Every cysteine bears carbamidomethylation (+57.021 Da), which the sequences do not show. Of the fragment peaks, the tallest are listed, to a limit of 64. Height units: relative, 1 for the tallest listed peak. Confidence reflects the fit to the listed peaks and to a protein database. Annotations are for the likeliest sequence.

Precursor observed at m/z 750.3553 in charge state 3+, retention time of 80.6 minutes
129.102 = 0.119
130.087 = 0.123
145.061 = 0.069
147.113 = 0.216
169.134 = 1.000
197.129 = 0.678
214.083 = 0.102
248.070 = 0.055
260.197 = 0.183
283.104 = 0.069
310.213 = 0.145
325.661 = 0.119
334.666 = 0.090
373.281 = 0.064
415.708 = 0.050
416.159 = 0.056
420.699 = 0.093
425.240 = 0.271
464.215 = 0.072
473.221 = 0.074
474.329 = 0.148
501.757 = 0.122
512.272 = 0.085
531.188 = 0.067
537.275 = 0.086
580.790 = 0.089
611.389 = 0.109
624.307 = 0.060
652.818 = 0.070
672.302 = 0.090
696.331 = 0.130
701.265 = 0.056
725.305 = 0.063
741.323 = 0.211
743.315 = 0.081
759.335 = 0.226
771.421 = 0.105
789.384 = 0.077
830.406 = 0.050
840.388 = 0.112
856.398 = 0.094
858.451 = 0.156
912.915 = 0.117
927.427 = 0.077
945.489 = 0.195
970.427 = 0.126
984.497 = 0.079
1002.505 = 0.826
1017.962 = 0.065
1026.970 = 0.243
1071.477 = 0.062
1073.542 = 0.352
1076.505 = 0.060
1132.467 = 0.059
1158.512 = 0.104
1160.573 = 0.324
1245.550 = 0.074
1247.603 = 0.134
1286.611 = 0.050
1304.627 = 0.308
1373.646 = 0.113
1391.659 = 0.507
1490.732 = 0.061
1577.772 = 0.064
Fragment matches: y1+ +K 147.113, y2+ +L 260.197, y3+ +I 373.281, y4+ +T 474.329, y5+ +H 611.389, y6+ +C 771.421, y7+ +S 858.451, y8+ +S 945.489, y9+ +G 1002.505, y9++ 501.757, y10+ +A 1073.542, y10++ 537.275, y11+ +S 1160.573, y11++ 580.790, y12+ +S 1247.603, y12++ 624.307, y13+ +G 1304.627, y13++ 652.818, y14+ +S 1391.659, y14++ 696.331, y15+ +V 1490.732, y16+ +S 1577.772, y16++ 789.384, y18++ +SC 912.915, y19++ +D 970.427, y20++ +L 1026.970, y21++ +V 1076.505, b2+ +PV 197.129, b3+ +L 310.213, b4+ +D 425.240, b5+ +S 512.272, b6+ +C 672.302, b7+ +S 759.335, y1-H2O+ 129.102, y1-NH3+ 130.087, y9-H2O+ 984.497, y13-H2O+ 1286.611, y14-H2O+ 1373.646, y20-H2O++ 1017.962, b7-H2O+ 741.323, b8-H2O+ 840.388, b9-H2O+ 927.427, b11-H2O+ 1071.477, b12-H2O+ 1158.512, a2+ 169.134, int(SG) 145.061, int(SC) 248.070
Best hit: PVLDSCSVSGSSAGSSCHTILK
ID confidence: 99%
Modified residues: only the fixed ones | Molecular formula: C91H153N27O35S2 | Calculated mass: 2248.0464 Da | Precursor mass error: -1.0 ppm | Explained intensity: 87% | Source protein: Keratin, type II cytoskeletal 78 (KRT78, Q8N1N4) | Taxon: Homo sapiens | Precursor neutral mass: 2248.044 Da

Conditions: Derived from Homo sapiens. Conditions of this sample: material: stimulated saliva; extract: LysC and trypsin digest; method: nano-LC C18 reversed phase, Q Exactive HF, top12 DDA HCD. Precursors were fragmented using HCD.